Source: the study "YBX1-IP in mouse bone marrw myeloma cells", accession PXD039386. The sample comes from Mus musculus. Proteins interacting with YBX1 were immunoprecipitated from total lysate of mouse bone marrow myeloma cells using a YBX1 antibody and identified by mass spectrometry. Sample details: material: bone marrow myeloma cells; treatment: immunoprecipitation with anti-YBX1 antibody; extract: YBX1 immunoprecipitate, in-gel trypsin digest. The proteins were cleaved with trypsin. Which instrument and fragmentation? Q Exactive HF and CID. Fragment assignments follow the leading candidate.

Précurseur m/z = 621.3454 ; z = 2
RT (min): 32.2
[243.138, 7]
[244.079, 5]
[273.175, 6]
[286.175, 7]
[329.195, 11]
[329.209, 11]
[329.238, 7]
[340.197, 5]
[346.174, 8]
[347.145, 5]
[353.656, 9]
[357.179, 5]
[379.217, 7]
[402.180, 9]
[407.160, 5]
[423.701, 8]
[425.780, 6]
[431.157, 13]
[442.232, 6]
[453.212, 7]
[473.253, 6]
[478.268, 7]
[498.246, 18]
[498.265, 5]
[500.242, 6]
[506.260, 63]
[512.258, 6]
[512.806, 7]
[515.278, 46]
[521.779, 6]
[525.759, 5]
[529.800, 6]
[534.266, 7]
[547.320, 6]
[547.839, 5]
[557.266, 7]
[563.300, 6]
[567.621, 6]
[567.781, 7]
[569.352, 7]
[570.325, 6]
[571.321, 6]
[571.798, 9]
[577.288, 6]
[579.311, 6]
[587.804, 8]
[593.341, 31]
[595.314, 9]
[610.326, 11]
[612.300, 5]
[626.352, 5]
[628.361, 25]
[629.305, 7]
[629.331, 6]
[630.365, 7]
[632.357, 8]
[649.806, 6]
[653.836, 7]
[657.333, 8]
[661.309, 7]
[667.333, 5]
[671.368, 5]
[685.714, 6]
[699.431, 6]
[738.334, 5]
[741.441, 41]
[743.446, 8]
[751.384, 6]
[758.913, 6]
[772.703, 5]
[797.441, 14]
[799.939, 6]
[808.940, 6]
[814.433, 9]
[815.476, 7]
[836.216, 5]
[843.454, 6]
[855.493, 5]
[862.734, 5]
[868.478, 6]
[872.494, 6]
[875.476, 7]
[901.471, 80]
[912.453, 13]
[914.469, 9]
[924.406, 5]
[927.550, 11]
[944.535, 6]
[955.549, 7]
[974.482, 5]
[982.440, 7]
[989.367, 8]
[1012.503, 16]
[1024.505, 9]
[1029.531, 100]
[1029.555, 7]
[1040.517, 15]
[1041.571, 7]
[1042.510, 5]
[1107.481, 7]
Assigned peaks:
mz,ion
329.195,y3
402.180,internal LQC(+57.02)
498.246,y4-NH3
515.278,y4
563.300,y9-NH3 2+
628.361,y5
741.441,y6
901.471,y7
1012.503,y8-NH3
1029.531,y8
Shortlist:
1. VLQC(+57.02)LLWGPR (high)
Mods: carbamidomethylation on C4
Elemental formula: C57H92N16O13S
Precursor error: +1.0 ppm
Bond coverage: 6 of 9
Source protein: Inactive tyrosine-protein kinase PRAG1 (Prag1, Q571I4)
Position in protein: 1291-1300
Protein's organism: Mus musculus
Precursor neutral mass: 1240.676 Da
Order not fixed by the main ion series: V1-L2, G8-R10